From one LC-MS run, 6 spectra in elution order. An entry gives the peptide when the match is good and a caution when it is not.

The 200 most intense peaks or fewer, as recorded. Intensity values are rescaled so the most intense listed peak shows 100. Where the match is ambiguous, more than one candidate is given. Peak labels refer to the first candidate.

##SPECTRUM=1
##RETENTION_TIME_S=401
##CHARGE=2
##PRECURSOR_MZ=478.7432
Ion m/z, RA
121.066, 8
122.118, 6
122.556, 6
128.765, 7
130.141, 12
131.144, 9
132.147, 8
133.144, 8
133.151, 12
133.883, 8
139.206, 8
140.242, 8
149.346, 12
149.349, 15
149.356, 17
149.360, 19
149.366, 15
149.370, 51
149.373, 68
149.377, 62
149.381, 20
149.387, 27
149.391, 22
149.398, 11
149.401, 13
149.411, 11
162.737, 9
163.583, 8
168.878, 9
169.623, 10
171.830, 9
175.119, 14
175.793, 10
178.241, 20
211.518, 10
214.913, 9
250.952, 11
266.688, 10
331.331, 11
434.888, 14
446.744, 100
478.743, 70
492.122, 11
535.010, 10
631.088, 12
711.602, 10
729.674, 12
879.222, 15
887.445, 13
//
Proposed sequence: none found

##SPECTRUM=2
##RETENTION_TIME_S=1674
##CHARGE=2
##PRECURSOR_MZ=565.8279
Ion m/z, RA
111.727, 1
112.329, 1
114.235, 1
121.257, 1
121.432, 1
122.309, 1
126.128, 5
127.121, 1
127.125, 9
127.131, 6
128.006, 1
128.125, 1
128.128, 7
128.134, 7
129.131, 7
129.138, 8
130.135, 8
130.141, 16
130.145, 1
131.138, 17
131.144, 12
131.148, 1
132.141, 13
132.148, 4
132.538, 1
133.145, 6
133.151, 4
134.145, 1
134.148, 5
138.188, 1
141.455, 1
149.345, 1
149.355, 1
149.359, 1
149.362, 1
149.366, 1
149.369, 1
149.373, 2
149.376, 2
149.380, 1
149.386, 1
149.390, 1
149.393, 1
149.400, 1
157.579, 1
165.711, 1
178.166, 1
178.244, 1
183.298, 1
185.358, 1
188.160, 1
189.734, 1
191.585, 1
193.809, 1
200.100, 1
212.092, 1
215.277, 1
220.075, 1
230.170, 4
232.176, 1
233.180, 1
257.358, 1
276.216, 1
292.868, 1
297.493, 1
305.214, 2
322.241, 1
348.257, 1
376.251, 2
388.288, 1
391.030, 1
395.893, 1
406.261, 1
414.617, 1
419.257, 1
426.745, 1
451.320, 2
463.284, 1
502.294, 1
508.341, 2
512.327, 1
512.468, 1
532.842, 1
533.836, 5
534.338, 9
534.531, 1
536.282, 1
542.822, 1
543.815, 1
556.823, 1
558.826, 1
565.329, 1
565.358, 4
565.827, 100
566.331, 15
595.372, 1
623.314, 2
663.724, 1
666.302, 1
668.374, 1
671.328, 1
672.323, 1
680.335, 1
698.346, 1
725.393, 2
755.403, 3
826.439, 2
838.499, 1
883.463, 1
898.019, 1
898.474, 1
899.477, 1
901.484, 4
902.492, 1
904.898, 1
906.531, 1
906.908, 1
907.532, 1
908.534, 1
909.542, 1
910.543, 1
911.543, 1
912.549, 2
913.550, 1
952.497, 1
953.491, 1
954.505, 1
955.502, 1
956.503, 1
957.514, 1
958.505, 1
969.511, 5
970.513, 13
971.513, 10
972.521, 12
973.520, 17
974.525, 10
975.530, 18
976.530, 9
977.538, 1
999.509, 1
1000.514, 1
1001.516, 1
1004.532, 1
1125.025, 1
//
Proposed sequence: unidentified

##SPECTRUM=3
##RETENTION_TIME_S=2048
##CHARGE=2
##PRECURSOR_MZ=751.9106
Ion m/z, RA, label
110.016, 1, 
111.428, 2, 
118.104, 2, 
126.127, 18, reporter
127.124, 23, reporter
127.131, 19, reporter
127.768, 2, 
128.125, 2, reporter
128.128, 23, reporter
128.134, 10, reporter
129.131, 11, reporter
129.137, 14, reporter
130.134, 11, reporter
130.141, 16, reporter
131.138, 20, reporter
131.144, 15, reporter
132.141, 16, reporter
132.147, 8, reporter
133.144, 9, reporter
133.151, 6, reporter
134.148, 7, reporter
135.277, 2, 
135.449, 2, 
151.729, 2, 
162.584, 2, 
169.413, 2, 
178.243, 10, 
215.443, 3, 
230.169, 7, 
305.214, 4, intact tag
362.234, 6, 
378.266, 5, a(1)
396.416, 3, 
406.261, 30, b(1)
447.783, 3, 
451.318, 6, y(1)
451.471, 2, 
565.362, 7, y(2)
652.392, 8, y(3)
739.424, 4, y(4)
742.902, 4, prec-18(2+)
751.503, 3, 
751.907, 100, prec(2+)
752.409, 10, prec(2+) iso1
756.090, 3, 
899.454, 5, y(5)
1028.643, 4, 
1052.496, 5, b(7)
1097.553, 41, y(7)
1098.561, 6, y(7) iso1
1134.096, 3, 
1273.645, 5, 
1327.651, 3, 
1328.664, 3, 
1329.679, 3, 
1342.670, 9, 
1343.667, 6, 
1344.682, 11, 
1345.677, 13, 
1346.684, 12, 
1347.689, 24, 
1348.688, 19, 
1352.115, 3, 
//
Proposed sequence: [TMTpro]-TPTC[Carbamidomethyl]SSNK[TMTpro], probability 95%

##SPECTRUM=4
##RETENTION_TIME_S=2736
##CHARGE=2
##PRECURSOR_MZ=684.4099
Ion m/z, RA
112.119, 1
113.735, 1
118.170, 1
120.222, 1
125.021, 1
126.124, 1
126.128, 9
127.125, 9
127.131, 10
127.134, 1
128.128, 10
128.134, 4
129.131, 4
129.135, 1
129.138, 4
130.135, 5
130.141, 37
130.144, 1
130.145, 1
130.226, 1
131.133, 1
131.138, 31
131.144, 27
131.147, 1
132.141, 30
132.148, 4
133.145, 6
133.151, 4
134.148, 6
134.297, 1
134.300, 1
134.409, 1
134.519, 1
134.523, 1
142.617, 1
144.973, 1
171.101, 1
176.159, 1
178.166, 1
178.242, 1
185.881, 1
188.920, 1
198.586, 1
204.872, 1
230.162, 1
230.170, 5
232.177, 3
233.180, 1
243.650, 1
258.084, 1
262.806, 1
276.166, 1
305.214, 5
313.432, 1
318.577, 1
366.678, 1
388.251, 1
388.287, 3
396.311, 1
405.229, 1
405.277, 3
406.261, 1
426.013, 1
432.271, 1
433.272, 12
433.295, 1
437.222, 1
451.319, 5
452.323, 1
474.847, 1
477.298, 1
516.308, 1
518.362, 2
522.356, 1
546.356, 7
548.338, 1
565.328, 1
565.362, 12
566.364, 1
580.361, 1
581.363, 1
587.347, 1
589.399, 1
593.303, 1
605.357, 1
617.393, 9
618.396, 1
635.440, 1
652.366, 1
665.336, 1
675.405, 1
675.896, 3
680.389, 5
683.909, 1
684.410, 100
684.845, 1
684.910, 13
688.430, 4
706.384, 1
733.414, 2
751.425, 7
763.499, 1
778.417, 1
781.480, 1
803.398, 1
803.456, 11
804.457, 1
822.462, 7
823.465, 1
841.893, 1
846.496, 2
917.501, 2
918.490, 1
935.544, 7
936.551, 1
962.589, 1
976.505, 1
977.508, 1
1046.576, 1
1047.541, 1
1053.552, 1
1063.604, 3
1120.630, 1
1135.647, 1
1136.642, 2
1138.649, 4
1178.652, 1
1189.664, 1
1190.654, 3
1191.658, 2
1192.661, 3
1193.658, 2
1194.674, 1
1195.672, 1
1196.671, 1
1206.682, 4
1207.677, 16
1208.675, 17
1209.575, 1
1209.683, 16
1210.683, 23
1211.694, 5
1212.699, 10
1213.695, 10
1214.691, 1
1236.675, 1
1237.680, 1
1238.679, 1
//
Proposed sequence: not identified

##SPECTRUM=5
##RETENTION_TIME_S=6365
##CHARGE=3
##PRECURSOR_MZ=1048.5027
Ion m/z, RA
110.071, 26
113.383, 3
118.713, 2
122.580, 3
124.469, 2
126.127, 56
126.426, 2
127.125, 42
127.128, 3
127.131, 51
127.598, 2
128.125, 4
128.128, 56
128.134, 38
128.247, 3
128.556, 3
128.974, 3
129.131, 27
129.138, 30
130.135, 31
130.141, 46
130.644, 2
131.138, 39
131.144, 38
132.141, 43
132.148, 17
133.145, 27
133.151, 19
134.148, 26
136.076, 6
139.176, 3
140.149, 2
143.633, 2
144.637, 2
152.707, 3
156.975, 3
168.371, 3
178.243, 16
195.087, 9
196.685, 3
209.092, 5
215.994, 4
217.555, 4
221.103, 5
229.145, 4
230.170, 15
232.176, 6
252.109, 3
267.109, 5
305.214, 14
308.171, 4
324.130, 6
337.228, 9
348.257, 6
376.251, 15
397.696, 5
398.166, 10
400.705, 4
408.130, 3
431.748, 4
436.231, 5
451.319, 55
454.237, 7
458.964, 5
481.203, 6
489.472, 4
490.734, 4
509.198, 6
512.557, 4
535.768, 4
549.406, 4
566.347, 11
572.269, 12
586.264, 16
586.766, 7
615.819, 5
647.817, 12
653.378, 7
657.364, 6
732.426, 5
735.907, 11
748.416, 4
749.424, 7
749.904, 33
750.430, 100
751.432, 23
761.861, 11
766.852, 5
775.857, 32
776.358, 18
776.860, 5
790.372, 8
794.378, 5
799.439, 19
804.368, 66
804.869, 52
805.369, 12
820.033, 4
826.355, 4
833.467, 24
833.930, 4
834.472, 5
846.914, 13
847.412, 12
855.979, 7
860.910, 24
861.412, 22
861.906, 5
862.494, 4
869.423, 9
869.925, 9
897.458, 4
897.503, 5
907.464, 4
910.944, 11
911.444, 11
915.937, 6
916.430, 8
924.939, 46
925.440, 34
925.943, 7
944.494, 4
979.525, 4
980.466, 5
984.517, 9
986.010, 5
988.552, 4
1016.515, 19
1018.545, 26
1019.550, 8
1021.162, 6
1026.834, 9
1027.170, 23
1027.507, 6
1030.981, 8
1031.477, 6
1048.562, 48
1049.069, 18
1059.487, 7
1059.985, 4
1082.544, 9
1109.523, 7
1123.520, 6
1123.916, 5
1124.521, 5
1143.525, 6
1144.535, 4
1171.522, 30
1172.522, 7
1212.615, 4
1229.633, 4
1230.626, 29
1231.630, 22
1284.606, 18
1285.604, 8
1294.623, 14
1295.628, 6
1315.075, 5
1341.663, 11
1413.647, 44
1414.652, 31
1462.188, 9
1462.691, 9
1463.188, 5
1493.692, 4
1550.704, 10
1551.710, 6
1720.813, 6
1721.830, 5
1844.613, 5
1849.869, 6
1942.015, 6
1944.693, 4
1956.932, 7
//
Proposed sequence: not identified

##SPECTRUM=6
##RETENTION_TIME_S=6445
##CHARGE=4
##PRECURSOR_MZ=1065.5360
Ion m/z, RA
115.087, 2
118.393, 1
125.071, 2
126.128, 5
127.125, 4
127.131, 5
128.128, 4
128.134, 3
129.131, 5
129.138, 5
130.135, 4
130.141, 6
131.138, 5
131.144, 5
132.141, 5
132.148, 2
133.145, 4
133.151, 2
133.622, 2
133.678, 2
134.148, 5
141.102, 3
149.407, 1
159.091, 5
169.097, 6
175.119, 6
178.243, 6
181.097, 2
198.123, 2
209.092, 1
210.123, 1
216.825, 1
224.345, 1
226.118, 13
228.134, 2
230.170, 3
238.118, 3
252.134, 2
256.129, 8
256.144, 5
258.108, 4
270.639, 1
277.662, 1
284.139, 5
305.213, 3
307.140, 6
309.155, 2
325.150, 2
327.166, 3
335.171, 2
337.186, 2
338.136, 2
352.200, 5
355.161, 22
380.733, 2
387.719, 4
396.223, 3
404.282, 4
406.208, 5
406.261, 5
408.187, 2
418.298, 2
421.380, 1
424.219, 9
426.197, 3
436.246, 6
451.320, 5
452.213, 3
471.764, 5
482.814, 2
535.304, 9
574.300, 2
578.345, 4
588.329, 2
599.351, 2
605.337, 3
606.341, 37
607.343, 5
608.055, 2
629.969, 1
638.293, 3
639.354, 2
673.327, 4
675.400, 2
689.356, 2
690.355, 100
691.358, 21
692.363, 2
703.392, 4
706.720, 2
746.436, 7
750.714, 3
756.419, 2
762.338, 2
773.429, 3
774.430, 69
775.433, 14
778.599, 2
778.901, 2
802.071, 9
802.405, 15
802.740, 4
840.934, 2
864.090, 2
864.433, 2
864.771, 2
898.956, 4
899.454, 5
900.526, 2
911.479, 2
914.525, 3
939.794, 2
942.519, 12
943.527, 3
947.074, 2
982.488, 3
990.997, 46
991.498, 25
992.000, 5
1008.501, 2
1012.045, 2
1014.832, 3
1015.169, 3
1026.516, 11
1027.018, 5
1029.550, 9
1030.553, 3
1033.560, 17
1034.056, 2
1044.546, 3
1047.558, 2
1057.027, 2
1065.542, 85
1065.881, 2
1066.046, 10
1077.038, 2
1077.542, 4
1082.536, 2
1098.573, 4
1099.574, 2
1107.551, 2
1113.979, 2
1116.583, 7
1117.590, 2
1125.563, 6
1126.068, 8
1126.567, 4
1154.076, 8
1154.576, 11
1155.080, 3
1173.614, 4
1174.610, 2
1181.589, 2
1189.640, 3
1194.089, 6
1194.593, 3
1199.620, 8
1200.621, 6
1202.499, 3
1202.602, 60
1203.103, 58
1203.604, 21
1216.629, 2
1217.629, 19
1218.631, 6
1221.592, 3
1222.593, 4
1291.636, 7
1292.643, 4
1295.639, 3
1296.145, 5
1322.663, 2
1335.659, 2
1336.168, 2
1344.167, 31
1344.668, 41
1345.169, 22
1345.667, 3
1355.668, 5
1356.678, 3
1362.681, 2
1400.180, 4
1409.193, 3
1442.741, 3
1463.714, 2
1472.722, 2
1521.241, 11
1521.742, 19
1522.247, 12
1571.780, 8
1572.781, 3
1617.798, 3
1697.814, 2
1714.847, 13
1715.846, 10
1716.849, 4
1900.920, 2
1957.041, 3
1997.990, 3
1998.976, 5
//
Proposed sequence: none found

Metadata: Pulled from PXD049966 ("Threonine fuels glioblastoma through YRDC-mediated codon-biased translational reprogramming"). Sample species: Homo sapiens. Cell pellets lysed in NP-40 buffer with protease and phosphatase inhibitors; 50 µg protein trypsin-digested, TMTpro labelled, fractionated, and analysed on an Orbitrap Fusion Lumos with MS2 acquisition. The sample: strain: GSC456; material: glioblastoma stem cells; health: glioblastoma; fraction: 04. Digested with trypsin. Spectra were recorded on Orbitrap Fusion Lumos using HCD fragmentation.